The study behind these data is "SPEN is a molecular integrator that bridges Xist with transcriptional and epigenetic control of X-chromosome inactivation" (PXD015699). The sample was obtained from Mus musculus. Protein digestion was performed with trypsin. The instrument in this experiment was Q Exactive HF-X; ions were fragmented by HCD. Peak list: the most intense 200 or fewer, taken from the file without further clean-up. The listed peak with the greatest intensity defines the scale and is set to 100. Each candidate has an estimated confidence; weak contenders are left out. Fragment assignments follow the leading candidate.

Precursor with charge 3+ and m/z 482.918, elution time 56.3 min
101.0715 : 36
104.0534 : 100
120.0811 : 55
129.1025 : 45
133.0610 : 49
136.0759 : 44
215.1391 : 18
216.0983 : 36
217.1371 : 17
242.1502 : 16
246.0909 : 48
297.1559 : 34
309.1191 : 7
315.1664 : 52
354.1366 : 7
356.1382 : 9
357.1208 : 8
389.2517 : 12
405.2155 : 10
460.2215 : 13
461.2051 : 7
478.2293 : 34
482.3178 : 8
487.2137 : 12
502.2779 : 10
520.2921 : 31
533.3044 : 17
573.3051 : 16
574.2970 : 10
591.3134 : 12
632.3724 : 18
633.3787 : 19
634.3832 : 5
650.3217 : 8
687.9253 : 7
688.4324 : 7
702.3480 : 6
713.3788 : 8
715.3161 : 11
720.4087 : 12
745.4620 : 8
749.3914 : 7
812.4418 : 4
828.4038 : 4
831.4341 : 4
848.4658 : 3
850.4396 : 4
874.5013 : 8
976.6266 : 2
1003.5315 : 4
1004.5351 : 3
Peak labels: y3 +TLR = 389.25; y4 +M = 520.29; y5 +L = 633.38; y6 +S = 720.41; y7 +Q = 848.47; y4-H2O = 502.28; y7-NH3 = 831.43; internal QSLM = 460.22; imm Q = 101.07; imm M = 104.05; y5 M+1 = 634.38
Match: EAGNINQSLMTLR - 90%
Intensity explained: 27%; Backbone bonds with an ion: 5 of 12; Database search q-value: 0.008; Protein match: Kinesin-like protein KIF23 (Kif23, E9Q5G3); Taxon: Mus musculus; Stretches of unproven order: E1-N6, T11-R13
Apparently also in the isolation window: LIKGDGEVLEEIVTKER, charge 4, m/z 482.77; its peaks: y4 = 533.30; y5 = 632.37; y6 = 745.46; y7 = 874.50